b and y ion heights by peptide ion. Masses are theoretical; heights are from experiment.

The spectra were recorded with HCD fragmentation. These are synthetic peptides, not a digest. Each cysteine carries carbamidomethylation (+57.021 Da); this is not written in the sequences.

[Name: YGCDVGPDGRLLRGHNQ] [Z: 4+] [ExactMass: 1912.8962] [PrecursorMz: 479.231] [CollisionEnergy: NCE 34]
m/z;Intensity;Ion
147.076;198;y1+
221.092;180;b2+
261.119;71;y2+
350.869;79;y9+++
381.123;67;b3+
419.238;6;y7++
421.562;59;y11+++
440.569;83;y12+++
455.200;31;y4+
473.592;33;y13+++
496.150;73;b4+
511.934;11;y14+++
525.799;495;y9++
565.278;38;y15+++
583.313;60;y10++
631.839;228;y11++
660.350;999;y12++
709.884;406;y13++
724.385;15;y6+
767.398;428;y14++
837.469;17;y7+

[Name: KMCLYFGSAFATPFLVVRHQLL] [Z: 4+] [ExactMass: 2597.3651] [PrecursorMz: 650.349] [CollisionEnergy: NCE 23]
m/z;Intensity;Ion
132.102;124;y1+
245.186;34;y2+
348.664;31;b5++
422.198;33;b6++
441.603;28;y11+++
450.709;62;b7++
494.225;73;b8++
510.303;22;y4+
514.305;131;y13+++
529.744;47;b9++
533.257;121;b4+
537.984;42;y14+++
566.995;22;y15+++
603.278;33;b10++
611.377;355;y10++
635.024;50;y17+++
661.901;490;y11++
696.321;361;b5+
697.419;798;y12++
770.954;999;y13++
780.417;22;y20+++
806.472;233;y14++
843.389;109;b6+
849.988;133;y15++
878.499;267;y16++
900.411;98;b7+
952.033;48;y17++
987.443;117;b8+
1058.480;157;b9+
1221.747;30;y10+

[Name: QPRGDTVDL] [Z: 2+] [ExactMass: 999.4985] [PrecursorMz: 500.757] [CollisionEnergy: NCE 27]
m/z;Intensity;Ion
132.102;725;y1+
247.129;999;y2+
754.384;735;b7+
869.411;728;b8+

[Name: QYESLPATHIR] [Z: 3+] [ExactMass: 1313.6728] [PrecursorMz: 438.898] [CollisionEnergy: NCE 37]
m/z;Intensity;Ion
175.119;356;y1+
213.135;132;y3++
263.658;95;y4++
288.203;219;y2+
292.129;43;b2+
299.177;75;y5++
347.703;589;y6++
404.245;13;y7++
421.172;26;b3+
425.262;326;y3+
508.204;9;b4+
526.310;681;y4+
597.347;791;y5+
621.288;5;b5+
694.399;999;y6+
807.484;22;y7+
894.516;35;y8+

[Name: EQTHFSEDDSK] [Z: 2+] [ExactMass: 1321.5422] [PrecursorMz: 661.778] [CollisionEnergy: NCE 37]
m/z;Intensity;Ion
147.113;443;y1+
234.145;999;y2+
258.108;101;b2+
349.172;325;y3+
359.156;81;b3+
464.199;124;y4+
482.704;124;y8++
680.273;370;y6+
827.342;409;y7+
964.401;118;y8+
1065.448;88;y9+

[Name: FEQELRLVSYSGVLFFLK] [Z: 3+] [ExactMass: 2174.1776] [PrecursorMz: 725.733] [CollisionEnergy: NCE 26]
m/z;Intensity;Ion
147.113;235;y1+
204.136;36;y3++
277.118;527;b2+
402.206;163;b6++
407.265;59;y3+
458.748;183;b7++
508.282;185;b8++
537.305;136;y9++
554.334;193;y4+
633.330;43;b10++
667.418;248;y5+
676.846;50;b11++
705.357;51;b12++
764.948;57;y13++
766.486;68;y6+
803.405;66;b6+
823.508;522;y7+
886.011;329;y15++
910.540;560;y8+
916.489;220;b7+
950.041;999;y16++
1014.562;240;y17++
1015.043;148;b17++
1015.557;285;b8+
1073.603;160;y9+
1160.635;529;y10+

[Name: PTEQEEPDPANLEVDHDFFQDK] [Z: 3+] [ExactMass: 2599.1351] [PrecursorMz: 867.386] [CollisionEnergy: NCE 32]
m/z;Intensity;Ion
147.113;219;y1+
199.108;406;b2+
262.140;394;y2+
328.150;296;b3+
390.198;180;y3+
456.209;435;b4+
468.714;178;y7++
526.228;53;y8++
537.267;282;y4+
575.762;88;y9++
585.251;390;b5+
640.283;84;y10++
684.335;378;y5+
696.825;85;y11++
714.294;659;b6+
753.847;174;y12++
789.365;40;y13++
799.362;303;y6+
837.892;999;y14++
895.405;80;y15++
926.374;507;b8+
936.421;463;y7+
943.931;472;y16++
1051.448;452;y8+
1072.974;71;y18++
1094.464;122;b10+
1150.516;380;y9+
1208.507;88;b11+
1279.559;354;y10+
1392.643;237;y11+
1506.686;109;y12+
1577.723;54;y13+
1674.776;131;y14+

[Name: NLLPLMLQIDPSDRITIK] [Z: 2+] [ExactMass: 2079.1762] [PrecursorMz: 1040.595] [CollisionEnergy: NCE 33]
m/z;Intensity;Ion
147.113;69;y1+
228.134;527;b2+
260.197;54;y2+
341.218;470;b3+
361.245;29;y3+
438.271;31;b4+
551.355;19;b5+
630.430;118;y5+
682.396;83;b6+
699.901;17;y12++
765.421;81;y13++
795.480;23;b7+
870.490;683;y15++
923.538;17;b8+
927.032;132;y16++
929.541;999;y8+
1044.568;212;y9+
1157.652;155;y10+
1285.711;175;y11+
1398.795;203;y12+
1529.836;85;y13+
1642.920;21;y14+
1739.972;203;y15+

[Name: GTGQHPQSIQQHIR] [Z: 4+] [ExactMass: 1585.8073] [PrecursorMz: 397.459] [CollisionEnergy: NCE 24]
m/z;Intensity;Ion
159.076;90;b2+
175.119;21;y1+
213.135;9;y3++
288.203;17;y2+
341.193;9;y5++
369.540;210;y9+++
415.227;86;y10+++
425.262;28;y3+
441.251;17;y7++
457.913;19;y11+++
471.573;75;b13+++
476.920;999;y12+++
510.603;24;y13+++
553.320;33;y4+
553.807;164;y9++
622.336;70;y10++
681.379;27;y5+
881.495;7;y7+

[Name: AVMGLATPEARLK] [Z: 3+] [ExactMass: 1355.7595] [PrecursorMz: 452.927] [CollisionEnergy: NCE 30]
m/z;Intensity;Ion
147.113;128;y1+
171.113;376;b2+
244.171;11;y4++
260.197;44;y2+
302.153;226;b3+
357.219;339;y6++
359.175;11;b4+
407.743;132;y7++
416.298;15;y3+
443.261;89;y8++
487.335;139;y4+
499.803;40;y9++
528.314;225;y10++
543.296;11;b6+
593.834;219;y11++
616.378;66;y5+
643.368;11;y12++
644.344;203;b7+
713.430;999;y6+
814.478;280;y7+
885.515;281;y8+
998.599;16;y9+
1055.621;38;y10+

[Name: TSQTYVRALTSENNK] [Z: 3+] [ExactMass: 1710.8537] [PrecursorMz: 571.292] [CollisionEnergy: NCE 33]
m/z;Intensity;Ion
147.113;491;y1+
189.087;325;b2+
261.156;150;y2+
375.199;130;y3+
504.241;79;y4+
516.775;102;y9++
561.301;213;b10++
566.309;134;y10++
591.273;178;y5+
604.817;346;b11++
647.841;503;y11++
692.321;236;y6+
698.365;999;y12++
726.360;54;b13++
762.394;643;y13++
783.381;104;b14++
805.910;355;y14++
876.442;76;y8+

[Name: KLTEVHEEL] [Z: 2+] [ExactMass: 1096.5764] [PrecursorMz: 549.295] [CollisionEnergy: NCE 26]
m/z;Intensity;Ion
132.102;73;y1+
242.186;115;b2+
261.145;46;y2+
343.234;25;b3+
354.706;77;b6++
390.187;65;y3+
419.227;257;b7++
472.277;50;b4+
483.748;999;b8++
527.246;225;y4+
571.345;93;b5+
626.314;111;y5+
708.404;233;b6+
755.357;70;y6+
837.446;198;b7+
856.405;576;y7+
966.489;38;b8+
969.489;350;y8+

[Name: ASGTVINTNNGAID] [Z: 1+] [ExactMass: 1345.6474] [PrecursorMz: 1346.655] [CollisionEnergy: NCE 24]
m/z;Intensity;Ion
529.298;85;b6+
603.273;62;y6+
643.341;152;b7+
704.321;210;y7+
744.389;176;b8+
818.364;648;y8+
858.432;170;b9+
931.448;380;y9+
972.474;278;b10+
1029.496;151;b11+
1030.516;70;y10+
1100.533;568;b12+
1188.585;136;y12+
1213.617;999;b13+

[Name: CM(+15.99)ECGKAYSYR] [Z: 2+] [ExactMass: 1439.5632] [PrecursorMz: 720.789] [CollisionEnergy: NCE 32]
m/z;Intensity;Ion
175.119;341;y1+
308.073;381;b2+
338.182;152;y2+
425.214;304;y3+
437.116;212;b3+
502.735;183;y8++
588.278;357;y4+
659.315;950;y5+
787.410;229;y6+
844.431;762;y7+
1004.462;641;y8+
1133.504;999;y9+